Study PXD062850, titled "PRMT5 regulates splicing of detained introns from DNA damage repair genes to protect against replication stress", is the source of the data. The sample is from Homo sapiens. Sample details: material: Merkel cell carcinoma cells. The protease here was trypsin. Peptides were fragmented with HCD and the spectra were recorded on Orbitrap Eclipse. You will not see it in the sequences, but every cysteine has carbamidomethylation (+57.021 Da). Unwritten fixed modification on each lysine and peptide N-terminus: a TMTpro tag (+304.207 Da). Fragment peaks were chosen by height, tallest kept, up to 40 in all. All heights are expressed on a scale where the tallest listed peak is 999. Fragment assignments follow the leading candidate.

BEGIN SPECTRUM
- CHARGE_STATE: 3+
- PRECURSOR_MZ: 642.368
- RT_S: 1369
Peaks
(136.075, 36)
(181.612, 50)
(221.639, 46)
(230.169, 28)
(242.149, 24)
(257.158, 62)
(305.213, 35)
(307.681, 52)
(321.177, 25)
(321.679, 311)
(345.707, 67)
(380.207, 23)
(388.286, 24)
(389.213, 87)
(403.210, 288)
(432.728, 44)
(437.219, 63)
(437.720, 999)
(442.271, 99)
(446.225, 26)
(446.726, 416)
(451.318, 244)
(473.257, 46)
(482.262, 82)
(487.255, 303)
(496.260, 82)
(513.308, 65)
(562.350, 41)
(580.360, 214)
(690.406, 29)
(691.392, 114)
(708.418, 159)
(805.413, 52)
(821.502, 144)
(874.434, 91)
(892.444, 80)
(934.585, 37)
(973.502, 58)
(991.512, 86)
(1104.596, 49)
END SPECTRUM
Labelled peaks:
451.318 → y1
580.360 → y2
708.418 → y3
821.502 → y4
934.585 → y5
442.271 → b1
221.639 → b1++
513.308 → b2
257.158 → b2++
321.679 → b3++
805.413 → b4
403.210 → b4++
892.444 → b5
446.726 → b5++
991.512 → b6
496.260 → b6++
1104.596 → b7
562.350 → y2-H2O
690.406 → y3-H2O
691.392 → y3-NH3
345.707 → y3-H2O++
874.434 → b5-H2O
437.720 → b5-H2O++
973.502 → b6-H2O
487.255 → b6-H2O++
242.149 → int LQ
136.075 → immonium Y
305.213 → cleaved tag
Proposed peptides:
1) HAEYSVILQEK, confident, 99%
PTMs: only the fixed ones; Theoretical neutral mass: 1924.0915 Da; Matched intensity: 88%